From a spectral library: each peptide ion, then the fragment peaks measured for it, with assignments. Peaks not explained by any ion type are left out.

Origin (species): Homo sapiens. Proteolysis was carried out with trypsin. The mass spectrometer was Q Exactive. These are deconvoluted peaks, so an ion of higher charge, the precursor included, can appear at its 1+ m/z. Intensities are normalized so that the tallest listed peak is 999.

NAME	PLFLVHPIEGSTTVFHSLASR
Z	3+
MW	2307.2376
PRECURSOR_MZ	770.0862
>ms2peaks
175.118=47 [y1]
183.148=232 [a2]
185.163=142 [internal LV-CO]
211.143=232 [b2]
213.158=104 [internal LV]
235.118=39 [internal HP]
262.149=55 [y2]
335.683=58 [y6(2+)]
350.213=28 [internal LVH]
358.209=228 [b3]
409.215=57 [y7(2+)]
443.300=59 [a4]
471.293=221 [b4]
533.300=304 [y5]
570.367=109 [b5]
670.360=265 [y6]
687.864=40 [b13-H2O(2+)]
700.036=44 [y19(3+)]
707.422=175 [b6]
817.426=367 [y7]
869.945=230 [y16(2+)]
916.489=97 [y8]
976.024=51 [y18(2+)]
1017.537=49 [y9]
1049.557=90 [y19(2+)]
1391.680=84 [y13]
1601.815=882 [y15]
1720.864=448 [y16-H2O]
2308.222=999 [prec]
P(correct): 99%

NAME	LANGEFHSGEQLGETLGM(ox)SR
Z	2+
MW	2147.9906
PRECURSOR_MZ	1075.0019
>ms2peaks
175.118=13 [y1]
466.207=24 [y4]
680.334=12 [y6]
741.363=26 [a7]
769.363=55 [b7]
802.400=14 [y8-CH4SO]
856.390=31 [b8]
866.395=29 [y8]
1042.464=21 [b10]
1107.540=16 [y10]
1229.608=43 [y12-CH4SO]
1283.587=15 [b12]
1293.609=41 [y12]
1380.639=45 [y13]
1453.695=54 [y14-CH4SO]
1517.695=58 [y14]
1664.764=36 [y15]
1850.822=11 [y17]
1964.869=41 [y18]
2148.989=999 [prec]
P(correct): 99%